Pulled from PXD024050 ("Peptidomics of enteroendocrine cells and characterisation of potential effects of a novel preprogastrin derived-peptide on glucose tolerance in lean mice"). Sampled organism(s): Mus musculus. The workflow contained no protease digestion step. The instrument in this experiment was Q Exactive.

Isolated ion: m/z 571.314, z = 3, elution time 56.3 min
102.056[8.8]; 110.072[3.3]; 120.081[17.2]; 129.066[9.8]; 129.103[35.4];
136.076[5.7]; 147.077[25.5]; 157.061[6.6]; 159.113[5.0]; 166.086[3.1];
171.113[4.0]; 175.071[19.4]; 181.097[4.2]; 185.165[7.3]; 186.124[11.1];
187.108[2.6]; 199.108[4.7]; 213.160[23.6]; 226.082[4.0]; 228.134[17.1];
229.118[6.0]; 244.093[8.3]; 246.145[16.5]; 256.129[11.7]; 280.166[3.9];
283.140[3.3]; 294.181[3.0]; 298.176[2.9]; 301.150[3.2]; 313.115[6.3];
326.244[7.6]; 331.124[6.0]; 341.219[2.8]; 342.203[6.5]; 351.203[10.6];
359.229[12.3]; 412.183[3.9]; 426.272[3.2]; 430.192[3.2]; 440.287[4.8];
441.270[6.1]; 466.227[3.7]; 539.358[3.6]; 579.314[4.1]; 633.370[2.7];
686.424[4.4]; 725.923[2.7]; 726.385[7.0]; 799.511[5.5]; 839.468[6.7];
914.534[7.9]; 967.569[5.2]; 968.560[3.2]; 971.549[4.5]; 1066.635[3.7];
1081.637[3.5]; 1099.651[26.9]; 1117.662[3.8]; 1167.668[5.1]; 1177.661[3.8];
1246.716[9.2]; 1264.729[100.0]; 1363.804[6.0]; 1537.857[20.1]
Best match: SSSSVPTVKLFIDGKF (99%)
Molecular formula: C79H126N18O24
Monoisotopic mass: 1710.9192 Da
Share of listed intensity explained: 57%
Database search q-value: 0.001
Organism: Mus musculus
Neutral mass: 1710.920 Da
Ions assigned: 166.09 -> y1 +F | 294.18 -> y2 +K | 351.20 -> y3 +G | 466.23 -> y4 +D | 579.31 -> y5 +I | 726.39 -> y6 +F | 839.47 -> y7 +L | 967.57 -> y8 +K | 1066.64 -> y9 +V | 1167.67 -> y10 +T | 1264.73 -> y11 +P | 1363.80 -> y12 +V | 725.92 -> y13^2+ +S | 1537.86 -> y14 +S | 175.07 -> b2 +SS | 1246.72 -> b12 | 157.06 -> b2-H2O | 244.09 -> b3-H2O | 331.12 -> b4-H2O | 430.19 -> b5-H2O | 968.56 -> b10-H2O | 147.08 -> a2 | 159.11 -> internal-SV-CO | 171.11 -> internal-PT-CO | 181.10 -> internal-PT-H2O | 186.12 -> internal-GK | 187.11 -> internal-SV | 199.11 -> internal-PT | 229.12 -> internal-ID | 280.17 -> internal-VPT-H2O | 298.18 -> internal-VPT | 301.15 -> internal-DGK | 426.27 -> internal-PTVK | 539.36 -> internal-PTVKL | 686.42 -> internal-PTVKLF | 120.08 -> imm. F